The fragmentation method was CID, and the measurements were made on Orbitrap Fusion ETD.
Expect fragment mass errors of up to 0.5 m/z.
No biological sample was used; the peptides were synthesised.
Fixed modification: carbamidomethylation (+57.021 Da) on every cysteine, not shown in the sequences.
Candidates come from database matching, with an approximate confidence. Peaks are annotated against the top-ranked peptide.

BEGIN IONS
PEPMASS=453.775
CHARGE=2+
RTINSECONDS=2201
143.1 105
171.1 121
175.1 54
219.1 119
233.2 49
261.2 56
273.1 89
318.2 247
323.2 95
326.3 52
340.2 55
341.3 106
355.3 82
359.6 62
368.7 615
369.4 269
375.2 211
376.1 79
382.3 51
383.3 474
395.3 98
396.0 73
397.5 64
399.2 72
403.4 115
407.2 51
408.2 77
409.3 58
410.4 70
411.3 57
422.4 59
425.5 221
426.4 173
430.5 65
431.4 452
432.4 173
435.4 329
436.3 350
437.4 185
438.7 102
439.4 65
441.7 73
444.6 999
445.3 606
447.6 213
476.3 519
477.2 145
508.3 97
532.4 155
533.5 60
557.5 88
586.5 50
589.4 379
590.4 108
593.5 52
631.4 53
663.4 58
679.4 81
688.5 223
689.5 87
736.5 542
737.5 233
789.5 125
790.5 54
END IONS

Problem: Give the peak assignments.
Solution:
mz,ion
219.1,y2
375.2,y3
476.3,y4
589.4,y5
736.5,y6
368.7,y6++
425.5,y7++
171.1,b2
318.2,b3
431.4,b4
532.4,b5
688.5,b6
789.5,b7
395.3,b7++
143.1,a2
444.6,parent-H2O++
432.4,b4 iso1
477.2,y4 iso1
533.5,b5 iso1
590.4,y5 iso1
689.5,b6 iso1
737.5,y6 iso1
790.5,b7 iso1

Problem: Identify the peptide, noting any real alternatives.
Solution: GIFITRTV
P(correct): 0.99

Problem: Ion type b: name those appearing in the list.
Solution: b2, b3, b4, b5, b6 and b7.

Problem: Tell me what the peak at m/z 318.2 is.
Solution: m/z 318.2, ion b3, the first 3 residues (GIF), charge 1+.